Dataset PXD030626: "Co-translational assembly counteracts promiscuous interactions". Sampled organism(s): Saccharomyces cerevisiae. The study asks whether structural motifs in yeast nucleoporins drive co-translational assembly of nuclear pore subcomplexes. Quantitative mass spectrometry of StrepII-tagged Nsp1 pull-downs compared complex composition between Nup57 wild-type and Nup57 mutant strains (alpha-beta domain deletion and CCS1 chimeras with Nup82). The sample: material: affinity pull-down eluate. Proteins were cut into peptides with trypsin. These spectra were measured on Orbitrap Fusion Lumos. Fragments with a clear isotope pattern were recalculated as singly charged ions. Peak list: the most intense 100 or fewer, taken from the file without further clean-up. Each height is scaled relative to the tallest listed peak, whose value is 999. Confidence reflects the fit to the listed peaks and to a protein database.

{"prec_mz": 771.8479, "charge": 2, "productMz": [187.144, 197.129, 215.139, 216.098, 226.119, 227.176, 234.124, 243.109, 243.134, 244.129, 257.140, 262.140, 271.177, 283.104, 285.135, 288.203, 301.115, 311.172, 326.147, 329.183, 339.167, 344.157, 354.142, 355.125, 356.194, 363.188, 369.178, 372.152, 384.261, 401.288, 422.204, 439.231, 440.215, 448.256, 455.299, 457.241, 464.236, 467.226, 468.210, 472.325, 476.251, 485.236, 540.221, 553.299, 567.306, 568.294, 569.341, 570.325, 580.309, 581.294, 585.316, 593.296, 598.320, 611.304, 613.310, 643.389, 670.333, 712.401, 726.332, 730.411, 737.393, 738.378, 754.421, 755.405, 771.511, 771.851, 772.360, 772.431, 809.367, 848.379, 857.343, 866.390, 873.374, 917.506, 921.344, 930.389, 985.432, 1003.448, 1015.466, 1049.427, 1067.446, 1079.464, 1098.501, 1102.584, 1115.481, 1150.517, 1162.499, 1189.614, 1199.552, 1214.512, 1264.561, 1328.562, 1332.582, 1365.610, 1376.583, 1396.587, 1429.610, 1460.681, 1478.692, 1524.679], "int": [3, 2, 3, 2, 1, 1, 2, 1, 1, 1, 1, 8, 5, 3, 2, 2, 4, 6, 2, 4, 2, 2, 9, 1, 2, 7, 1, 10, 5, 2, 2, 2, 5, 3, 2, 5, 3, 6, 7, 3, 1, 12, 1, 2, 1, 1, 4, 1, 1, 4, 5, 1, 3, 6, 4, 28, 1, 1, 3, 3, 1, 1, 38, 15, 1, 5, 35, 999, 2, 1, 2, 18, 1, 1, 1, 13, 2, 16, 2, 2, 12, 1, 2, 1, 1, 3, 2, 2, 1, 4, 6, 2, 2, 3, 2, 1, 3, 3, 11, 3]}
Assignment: LTNFHGM[+15.9949]DFTTDK
Reliability: 99%
Precursor mass error: -0.5 ppm
Share of listed intensity explained: 11%
Bonds covered: 12 of 12
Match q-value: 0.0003
Measured neutral mass: 1541.681 Da
Termini: one end was not made by the enzyme
Stretches of unproven order: none
Annotated peaks:
* 187.144 = a2
* 197.129 = b2-H2O
* 215.139 = b2
* 244.129 = y2-H2O
* 262.140 = y2
* 311.172 = b3-H2O
* 329.183 = b3
* 363.188 = y3
* 448.256 = a4
* 464.236 = y4
* 476.251 = b4
* 585.316 = a5
* 593.296 = y5-H2O
* 611.304 = y5
* 613.310 = b5
* 670.333 = b6
* 726.332 = y6
* 771.851 = prec++
* 809.367 = y7-CH4SO
* 866.390 = y8-CH4SO
* 873.374 = y7
* 930.389 = y8
* 1003.448 = y9-CH4SO
* 1015.466 = b9-CH4SO
* 1067.446 = y9
* 1079.464 = b9
* 1150.517 = y10-CH4SO
* 1162.499 = b10-H2O
* 1214.512 = y10
* 1264.561 = y11-CH4SO
* 1328.562 = y11
* 1332.582 = b12-CH4SO
* 1365.610 = y12-CH4SO
* 1396.587 = b12
* 1429.610 = y12